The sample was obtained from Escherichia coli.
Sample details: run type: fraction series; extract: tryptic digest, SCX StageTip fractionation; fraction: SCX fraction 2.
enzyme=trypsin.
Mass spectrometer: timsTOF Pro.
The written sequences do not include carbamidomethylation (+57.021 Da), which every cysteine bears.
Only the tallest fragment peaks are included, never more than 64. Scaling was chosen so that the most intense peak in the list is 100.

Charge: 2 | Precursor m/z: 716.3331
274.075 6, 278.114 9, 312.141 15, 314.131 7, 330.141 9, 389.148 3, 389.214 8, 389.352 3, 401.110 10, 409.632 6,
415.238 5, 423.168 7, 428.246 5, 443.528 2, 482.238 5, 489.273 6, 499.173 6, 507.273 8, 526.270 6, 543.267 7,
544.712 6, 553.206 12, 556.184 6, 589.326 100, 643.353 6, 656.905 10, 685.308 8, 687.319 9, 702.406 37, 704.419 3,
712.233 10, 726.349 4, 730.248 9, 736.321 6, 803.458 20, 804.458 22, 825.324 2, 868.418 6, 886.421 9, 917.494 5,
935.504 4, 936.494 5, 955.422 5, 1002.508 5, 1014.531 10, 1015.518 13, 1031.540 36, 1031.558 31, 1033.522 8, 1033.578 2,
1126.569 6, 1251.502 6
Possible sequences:
1. (-17.03)-QCEPMTITVNAGK 0.90
Mass error: -1.2 ppm | Bonds covered: 5 of 12 | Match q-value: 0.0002 | Protein: Iron uptake system component EfeO (efeO, Q8XAS6) | Position in protein: 40-52 | Measured neutral mass: 1430.652 Da
What each peak is: 389.214: y4, 401.110: b3, 428.246: internal ITVN, 507.273: y10-H2O^2, 589.326: y6, 702.406: y7, 712.233: b6-H2O, 730.248: b6, 803.458: y8, 825.324: b7-H2O, 1014.531: y10-NH3, 1031.558: y10